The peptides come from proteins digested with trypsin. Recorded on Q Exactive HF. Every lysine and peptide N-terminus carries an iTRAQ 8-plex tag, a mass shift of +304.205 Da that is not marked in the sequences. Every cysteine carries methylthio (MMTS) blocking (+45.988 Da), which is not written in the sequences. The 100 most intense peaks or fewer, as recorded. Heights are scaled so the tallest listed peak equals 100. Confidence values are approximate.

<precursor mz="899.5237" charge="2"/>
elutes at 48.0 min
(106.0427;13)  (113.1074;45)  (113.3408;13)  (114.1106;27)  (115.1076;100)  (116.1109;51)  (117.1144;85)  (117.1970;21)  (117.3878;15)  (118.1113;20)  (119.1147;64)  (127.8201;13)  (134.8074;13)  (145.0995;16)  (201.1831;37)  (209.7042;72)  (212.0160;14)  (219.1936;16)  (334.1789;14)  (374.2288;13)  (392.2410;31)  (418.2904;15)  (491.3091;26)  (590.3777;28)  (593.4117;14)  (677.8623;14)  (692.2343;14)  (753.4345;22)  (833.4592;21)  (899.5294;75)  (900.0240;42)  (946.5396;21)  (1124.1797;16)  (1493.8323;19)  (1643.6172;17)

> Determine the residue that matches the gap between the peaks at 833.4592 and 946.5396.
Here the gap is 113.0804, a match for leucine or isoleucine (L/I) with its residue mass of 113.0841.

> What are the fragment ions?
753.43 → y4
392.24 → b1 +S
491.31 → b2 +V
590.38 → b3 +V
833.46 → b5 +EN
946.54 → b6 +L
113.11 → tag reporter
114.11 → tag reporter
115.11 → tag reporter
116.11 → tag reporter
117.11 → tag reporter
118.11 → tag reporter
119.11 → tag reporter

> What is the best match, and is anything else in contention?
SVVENLVSNTK
Posterior probability: 0.90
Other candidates: none found

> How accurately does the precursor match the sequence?
Expected m/z 899.5301; deviation -7.2 ppm.

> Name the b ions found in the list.
b1, b2, b3, b5 and b6.